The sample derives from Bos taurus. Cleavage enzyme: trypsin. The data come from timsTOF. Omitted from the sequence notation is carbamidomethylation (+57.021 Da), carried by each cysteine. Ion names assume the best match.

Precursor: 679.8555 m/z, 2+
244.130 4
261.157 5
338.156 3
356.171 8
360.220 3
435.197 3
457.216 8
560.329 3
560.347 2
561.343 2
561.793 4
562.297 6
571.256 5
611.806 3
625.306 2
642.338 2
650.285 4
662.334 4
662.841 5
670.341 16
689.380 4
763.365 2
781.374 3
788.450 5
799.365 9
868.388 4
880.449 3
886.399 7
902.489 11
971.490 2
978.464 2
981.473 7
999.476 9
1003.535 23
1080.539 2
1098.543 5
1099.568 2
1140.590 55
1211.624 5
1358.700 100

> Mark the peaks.
y2-NH3 = 244.130, y2 = 261.157, b3-H2O = 338.156, b3 = 356.171, y3 = 360.220, b8-NH3 2+ = 435.197, b4 = 457.216, y5 = 560.347, y10-H2O 2+ = 561.793, y10-NH3 2+ = 562.297, b5 = 571.256, b6 = 670.341, y6 = 689.380, b7-H2O = 781.374, y7 = 788.450, b7 = 799.365, b8-H2O = 868.388, b8 = 886.399, y8 = 902.489, a9 = 971.490, b9-H2O = 981.473, b9 = 999.476, y9 = 1003.535, b10-H2O = 1080.539, b10 = 1098.543, y10 = 1140.590, y11 = 1211.624, parent = 1358.700

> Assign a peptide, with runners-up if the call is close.
FAHTNVESLVNK
Certainty: very high, 99%

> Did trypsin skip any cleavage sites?
No missed sites.

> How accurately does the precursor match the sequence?
Taking 679.8568 as the calculated m/z, the error equals -1.9 ppm.

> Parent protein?
Protein disulfide-isomerase A3 (PDIA3, P38657), residues 184 to 195.

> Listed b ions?
b3, b4, b5, b6, b7, b8, b9 and b10.